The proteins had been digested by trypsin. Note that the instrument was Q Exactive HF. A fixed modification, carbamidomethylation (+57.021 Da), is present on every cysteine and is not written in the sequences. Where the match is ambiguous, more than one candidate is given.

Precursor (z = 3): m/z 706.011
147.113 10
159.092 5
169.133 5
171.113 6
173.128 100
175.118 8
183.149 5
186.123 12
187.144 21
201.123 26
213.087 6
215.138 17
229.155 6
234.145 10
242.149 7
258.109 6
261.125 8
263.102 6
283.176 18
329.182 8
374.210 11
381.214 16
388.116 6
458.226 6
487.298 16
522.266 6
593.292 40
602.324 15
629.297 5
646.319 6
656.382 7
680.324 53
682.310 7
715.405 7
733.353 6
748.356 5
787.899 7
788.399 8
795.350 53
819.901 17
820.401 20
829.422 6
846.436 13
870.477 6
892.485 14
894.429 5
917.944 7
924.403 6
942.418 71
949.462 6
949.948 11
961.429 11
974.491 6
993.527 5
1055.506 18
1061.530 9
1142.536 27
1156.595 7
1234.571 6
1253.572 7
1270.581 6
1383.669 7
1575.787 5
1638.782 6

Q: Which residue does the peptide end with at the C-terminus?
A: The residue is lysine (K).

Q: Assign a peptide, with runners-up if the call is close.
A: SLQEM(+15.99)KLQSLFDSPDFSK (almost certain)

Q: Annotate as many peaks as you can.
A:
y(1) +K	147.113
y(2) +S	234.145
y(3) +F	381.214
y(5) +PD	593.292
y(6) +S	680.324
y(7) +D	795.350
y(8) +F	942.418
y(9) +L	1055.506
y(10) +S	1142.536
y(11) +Q	1270.581
y(12) +L	1383.669
y(15) 2+ +EM(+15.99)K	894.429
b(2) +SL	201.123
b(3) +Q	329.182
b(4) +E	458.226
b(6) +M(+15.99)K	733.353
b(7) +L	846.436
b(8) +Q	974.491
b(9) +S	1061.530
y(8)-H2O	924.403
y(11)-NH3	1253.572
y(16)-H2O 2+	949.462
y(16)-NH3 2+	949.948
b(7)-NH3	829.422
b(9)-H2O 2+	522.266
b(10)-H2O	1156.595
a(2)	173.128
int PD	213.087
int LQ	242.149
int QE	258.109
int FD	263.102

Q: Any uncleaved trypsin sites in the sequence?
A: Missed cleavages: 1; C-terminal to K6.

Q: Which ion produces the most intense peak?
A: Assignment for m/z 173.128: a(2), i.e. the first 2 residues (SL), charge 1+, minus CO.

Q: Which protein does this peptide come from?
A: Pigment epithelium-derived factor (SERPINF1, P36955), residues 328 to 345.

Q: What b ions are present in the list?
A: b2, b3, b4, b6, b7, b8 and b9.